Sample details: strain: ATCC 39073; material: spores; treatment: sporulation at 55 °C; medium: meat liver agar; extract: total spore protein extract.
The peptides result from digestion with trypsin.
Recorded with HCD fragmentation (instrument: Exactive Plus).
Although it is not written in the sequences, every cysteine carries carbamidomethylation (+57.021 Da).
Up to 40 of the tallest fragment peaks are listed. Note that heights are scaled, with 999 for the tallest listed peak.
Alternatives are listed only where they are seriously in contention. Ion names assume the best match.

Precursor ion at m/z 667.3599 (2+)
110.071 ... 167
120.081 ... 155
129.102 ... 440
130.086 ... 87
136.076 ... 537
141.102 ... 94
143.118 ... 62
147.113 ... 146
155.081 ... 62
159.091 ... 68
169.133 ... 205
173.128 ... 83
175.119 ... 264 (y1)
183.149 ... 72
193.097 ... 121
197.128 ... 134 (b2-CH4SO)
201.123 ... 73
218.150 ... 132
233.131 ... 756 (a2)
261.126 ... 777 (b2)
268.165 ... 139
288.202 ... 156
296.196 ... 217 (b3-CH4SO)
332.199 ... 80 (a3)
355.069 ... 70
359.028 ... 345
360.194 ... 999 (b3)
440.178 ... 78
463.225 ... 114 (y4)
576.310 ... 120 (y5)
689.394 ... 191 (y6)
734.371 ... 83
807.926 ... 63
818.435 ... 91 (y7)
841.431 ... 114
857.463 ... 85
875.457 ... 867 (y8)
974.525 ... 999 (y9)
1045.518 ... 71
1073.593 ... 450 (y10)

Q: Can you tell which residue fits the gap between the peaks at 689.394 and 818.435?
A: Gap 129.041: glutamate (E), residue mass 129.043.

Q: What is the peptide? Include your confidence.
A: M[+15.9949]LVVGELINSSR
Match confidence: 0.99
Also possible: -

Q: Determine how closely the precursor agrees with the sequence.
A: m/z calculated: 667.3608. Resulting error: -1.4 ppm.

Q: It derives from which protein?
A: 5-methyltetrahydrofolate--homocysteine S-methyltransferase (Moth_2115, Q2RGN2), residues 1 to 12 (other genes whose proteins hold it: 1).

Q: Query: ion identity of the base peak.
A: m/z 360.194 represents b3, namely the first 3 residues (MLV), charge 1+.

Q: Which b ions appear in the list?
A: b2 and b3.